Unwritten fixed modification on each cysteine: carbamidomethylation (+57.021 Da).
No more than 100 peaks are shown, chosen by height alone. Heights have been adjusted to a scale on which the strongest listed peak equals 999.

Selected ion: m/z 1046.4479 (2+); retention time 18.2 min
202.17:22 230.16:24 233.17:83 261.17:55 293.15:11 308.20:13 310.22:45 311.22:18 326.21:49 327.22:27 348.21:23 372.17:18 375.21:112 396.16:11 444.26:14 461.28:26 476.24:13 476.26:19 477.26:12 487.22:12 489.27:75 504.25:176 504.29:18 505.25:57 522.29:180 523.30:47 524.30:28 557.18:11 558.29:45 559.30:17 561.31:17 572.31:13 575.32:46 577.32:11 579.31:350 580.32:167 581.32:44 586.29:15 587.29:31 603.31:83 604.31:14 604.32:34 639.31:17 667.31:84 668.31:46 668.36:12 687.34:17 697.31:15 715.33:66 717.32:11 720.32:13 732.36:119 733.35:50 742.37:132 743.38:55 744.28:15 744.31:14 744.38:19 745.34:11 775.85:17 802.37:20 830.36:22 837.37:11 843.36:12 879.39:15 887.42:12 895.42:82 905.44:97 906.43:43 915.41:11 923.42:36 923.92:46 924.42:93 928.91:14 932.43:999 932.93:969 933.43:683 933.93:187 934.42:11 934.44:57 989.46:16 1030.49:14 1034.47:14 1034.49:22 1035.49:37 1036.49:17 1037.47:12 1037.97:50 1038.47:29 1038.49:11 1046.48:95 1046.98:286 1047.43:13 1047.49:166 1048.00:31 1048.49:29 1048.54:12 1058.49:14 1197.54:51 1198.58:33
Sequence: DLPYNEYYEYYGPDYK (near certain)
Modifications: none; Chemical formula: C100H126N18O32; Calculated monoisotopic mass: 2090.8786 Da; Backbone bonds with an ion: 12 of 15; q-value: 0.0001; Protein: Histone deacetylase RPD3 (RPD3, P32561); Location: 337-352; Measured neutral mass: 2090.881 Da; Order not shown by the fragments: D1-L2, P13-D14, Y15-K16
Fragment matches:
310.22,y2
326.21,b3
461.28,a4
489.27,b4
504.25,y4-H2O
522.29,y4
523.30,y4 13C
575.32,a5
579.31,y5
580.32,y5 13C
603.31,b5
604.31,b5 13C
715.33,b6-NH3
732.36,b6
733.35,b6 13C
742.37,y6
743.38,y6 13C
895.42,b7
905.44,y7
906.43,y7 13C
932.43,y14 2+
1034.49,y8
1197.54,y9
1198.58,y9 13C

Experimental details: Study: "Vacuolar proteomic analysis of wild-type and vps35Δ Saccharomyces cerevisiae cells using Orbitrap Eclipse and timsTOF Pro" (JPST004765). Sample source (organism): Saccharomyces cerevisiae. The sample: strain: BY4741; material: isolated vacuoles; genotype: vps35 deletion; time: stationary phase. The protein sample was treated with trypsin for digestion. Fragment masses are of low resolution, good to about 0.5 m/z.